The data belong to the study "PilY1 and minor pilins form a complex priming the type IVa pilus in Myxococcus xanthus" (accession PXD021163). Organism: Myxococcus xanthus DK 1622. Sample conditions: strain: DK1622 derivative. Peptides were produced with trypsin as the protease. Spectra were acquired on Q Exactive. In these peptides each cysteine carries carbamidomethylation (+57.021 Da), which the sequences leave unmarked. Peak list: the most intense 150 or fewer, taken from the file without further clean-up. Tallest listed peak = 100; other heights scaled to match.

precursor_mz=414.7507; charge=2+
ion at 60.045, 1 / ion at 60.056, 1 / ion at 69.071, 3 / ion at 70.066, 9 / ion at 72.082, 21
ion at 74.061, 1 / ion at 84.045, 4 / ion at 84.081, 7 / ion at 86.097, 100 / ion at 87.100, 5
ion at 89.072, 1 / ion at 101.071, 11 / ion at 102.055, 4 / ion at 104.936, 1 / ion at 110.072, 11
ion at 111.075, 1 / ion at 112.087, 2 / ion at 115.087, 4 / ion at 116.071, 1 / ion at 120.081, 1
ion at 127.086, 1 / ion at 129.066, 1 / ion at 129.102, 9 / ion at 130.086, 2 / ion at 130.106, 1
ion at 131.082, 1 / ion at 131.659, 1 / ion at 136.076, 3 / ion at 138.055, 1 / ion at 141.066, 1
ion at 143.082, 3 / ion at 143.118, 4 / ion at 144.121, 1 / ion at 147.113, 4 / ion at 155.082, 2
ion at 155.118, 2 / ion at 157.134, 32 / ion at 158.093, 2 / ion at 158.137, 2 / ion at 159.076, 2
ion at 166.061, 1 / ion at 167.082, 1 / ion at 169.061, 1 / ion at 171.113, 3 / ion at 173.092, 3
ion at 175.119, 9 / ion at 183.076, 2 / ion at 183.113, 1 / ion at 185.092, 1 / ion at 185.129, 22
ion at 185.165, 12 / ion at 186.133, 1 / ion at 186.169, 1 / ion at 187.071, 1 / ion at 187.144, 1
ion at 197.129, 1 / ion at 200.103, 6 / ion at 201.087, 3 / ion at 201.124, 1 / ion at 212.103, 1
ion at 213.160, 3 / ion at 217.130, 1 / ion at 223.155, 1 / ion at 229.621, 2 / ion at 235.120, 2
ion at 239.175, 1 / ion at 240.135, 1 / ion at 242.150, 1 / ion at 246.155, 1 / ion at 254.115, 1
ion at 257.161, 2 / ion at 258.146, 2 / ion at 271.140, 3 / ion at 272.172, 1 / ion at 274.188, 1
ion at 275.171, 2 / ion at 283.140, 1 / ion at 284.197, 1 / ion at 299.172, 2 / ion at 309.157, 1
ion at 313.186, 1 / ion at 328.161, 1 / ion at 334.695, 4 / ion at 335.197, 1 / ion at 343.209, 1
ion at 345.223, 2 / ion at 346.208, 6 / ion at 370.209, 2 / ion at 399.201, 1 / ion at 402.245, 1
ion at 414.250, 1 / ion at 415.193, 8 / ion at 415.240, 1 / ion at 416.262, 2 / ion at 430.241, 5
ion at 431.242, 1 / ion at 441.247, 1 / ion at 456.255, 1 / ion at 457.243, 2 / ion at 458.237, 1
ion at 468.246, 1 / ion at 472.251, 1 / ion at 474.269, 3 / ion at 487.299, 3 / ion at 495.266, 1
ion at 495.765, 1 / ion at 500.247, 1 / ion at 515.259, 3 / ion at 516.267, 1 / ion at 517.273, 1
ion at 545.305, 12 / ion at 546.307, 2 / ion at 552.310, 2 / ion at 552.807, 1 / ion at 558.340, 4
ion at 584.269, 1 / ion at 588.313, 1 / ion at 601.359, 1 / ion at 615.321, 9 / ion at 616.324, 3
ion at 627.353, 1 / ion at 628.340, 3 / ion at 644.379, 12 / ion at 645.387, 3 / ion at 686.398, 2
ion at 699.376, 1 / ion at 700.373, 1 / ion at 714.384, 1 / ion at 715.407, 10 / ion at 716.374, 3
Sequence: IAVAQAQK
Reliability: almost certain, 99%
Mods: none; Molecular formula: C36H65N11O11; Theoretical neutral mass: 827.4865 Da; Mass error: +0.4 ppm; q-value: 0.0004; Species: Myxococcus xanthus
Assignments:
72.082: Imm-V
84.045: Imm-Q-NH3
84.081: Imm-K-NH3
86.097: Imm-L/I
87.100: Imm-L/I iso1
101.071: Imm-Q
129.102: y1-H2O
130.086: y1-NH3
130.106: y1-H2O iso1
143.118: int. AV-CO
144.121: int. AV-CO iso1
147.113: y1
157.134: a2
158.137: a2 iso1
171.113: int. AV
185.129: b2
186.133: b2 iso1
200.103: int. AQ
242.150: int. AVA
257.161: y2-H2O
258.146: y2-NH3
271.140: int. AQA
275.171: y2
284.197: b3
299.172: int. VAQ
328.161: int. QAQ
346.208: y3
370.209: int. AVAQ
399.201: int. AQAQ
456.255: y4-H2O
457.243: y4-NH3
474.269: y4
545.305: y5
546.307: y5 iso1
627.353: y6-NH3
644.379: y6
645.387: y6 iso1
715.407: y7